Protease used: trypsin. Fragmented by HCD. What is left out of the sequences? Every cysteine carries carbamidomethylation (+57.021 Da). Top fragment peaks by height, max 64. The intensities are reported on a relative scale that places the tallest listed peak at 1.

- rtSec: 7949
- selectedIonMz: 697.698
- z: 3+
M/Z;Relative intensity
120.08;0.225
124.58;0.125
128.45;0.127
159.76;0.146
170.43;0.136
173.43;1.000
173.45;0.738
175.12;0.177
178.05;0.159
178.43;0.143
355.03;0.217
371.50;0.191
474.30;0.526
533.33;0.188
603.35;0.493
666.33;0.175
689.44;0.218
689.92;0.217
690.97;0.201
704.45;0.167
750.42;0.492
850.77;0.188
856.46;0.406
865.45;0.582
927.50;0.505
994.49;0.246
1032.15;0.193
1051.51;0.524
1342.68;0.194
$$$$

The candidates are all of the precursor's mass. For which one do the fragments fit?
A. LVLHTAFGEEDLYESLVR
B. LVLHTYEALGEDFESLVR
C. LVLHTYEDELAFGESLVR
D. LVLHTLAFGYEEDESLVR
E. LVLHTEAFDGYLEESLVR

The answer is LVLHTYEALGEDFESLVR, option B.

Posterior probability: 99%
Ion assignments:
ion	m/z
y7	865.45
y4	474.30
y9	1051.51
b8	927.50
y5	603.35
y6	750.42
b7	856.46
y8	994.49
imm(F)	120.08
y1	175.12